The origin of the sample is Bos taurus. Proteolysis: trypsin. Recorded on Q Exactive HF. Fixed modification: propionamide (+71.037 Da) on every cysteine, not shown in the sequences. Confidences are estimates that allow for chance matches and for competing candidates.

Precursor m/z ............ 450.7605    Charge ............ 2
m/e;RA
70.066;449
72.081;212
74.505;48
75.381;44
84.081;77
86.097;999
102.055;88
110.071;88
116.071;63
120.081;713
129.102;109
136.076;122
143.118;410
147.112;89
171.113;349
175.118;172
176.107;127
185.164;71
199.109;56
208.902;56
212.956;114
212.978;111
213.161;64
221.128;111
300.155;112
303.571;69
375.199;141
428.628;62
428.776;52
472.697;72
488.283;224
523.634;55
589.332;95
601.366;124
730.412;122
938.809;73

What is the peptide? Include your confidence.
GLEILAER
Match probability: 0.99

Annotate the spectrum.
[(175.118, "y1"), (375.199, "y3"), (488.283, "y4"), (601.366, "y5"), (730.412, "y6"), (171.113, "b2"), (300.155, "b3"), (143.118, "a2"), (86.097, "Imm-L/I"), (102.055, "Imm-E")]

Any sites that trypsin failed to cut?
No missed cleavages.

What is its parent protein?
Negative regulator of ubiquitin like proteins 1 (NUB1, A0ABI0NXB6), residues 192 to 199.